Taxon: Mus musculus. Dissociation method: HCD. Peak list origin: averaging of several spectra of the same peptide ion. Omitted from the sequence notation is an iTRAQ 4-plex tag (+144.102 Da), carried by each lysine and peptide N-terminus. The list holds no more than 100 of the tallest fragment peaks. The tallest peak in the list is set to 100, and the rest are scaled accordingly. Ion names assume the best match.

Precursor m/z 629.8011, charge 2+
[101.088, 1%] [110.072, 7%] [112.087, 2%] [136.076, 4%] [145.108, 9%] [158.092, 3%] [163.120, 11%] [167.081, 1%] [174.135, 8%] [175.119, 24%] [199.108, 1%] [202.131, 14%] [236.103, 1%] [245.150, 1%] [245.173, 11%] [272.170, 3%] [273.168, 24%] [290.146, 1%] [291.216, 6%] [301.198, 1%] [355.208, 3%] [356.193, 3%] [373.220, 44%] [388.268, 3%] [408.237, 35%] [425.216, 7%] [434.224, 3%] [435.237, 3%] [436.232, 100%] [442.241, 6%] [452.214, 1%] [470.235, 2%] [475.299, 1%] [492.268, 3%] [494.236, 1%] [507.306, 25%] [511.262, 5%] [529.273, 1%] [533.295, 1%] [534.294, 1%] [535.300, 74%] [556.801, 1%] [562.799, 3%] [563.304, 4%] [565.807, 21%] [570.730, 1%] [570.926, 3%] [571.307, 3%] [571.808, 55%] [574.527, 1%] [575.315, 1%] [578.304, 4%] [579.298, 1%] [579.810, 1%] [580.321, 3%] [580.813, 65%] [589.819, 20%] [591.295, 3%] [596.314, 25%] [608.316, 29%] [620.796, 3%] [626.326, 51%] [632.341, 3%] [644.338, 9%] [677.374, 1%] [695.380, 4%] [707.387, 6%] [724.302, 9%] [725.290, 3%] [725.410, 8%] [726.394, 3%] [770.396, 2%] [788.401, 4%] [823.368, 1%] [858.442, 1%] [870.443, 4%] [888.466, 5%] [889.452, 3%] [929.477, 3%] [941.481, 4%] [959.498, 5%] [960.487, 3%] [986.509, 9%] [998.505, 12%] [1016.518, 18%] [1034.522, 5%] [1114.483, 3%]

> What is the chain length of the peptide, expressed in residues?
It has 10 residues.

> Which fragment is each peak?
b3+ 436.232
b4+ 535.300
prec-H3PO4++ 580.813
y6-H3PO4+ 626.326
y3+ 373.220
a3+ 408.237
a4+ 507.306
y1+ 175.119
b2+ 273.168
b1+ 202.131
a2+ 245.173
y6+ 724.302
whole tag 145.108
b9-H3PO4+ 986.509
a1+ 174.135
y4-H3PO4+ 442.241
y8-H3PO4+ 888.466
y9-H3PO4+ 959.498
b7-H3PO4+ 788.401
immonium Y 136.076
y3-H2O+ 355.208
y3-NH3+ 356.193
y9-H3PO4+ 13C 960.487
prec-H2O++ 620.796
y1-NH3+ 158.092
immonium R-NH3 112.087
internal PT 199.108
y5-H3PO4+ 529.273
y7+ 823.368

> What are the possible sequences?
GAYVPSS[+79.9663]PTR (very high)

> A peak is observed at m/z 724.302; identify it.
mz=724.302; ion=y6+; description=the last 6 residues (PSSPTR), charge 1+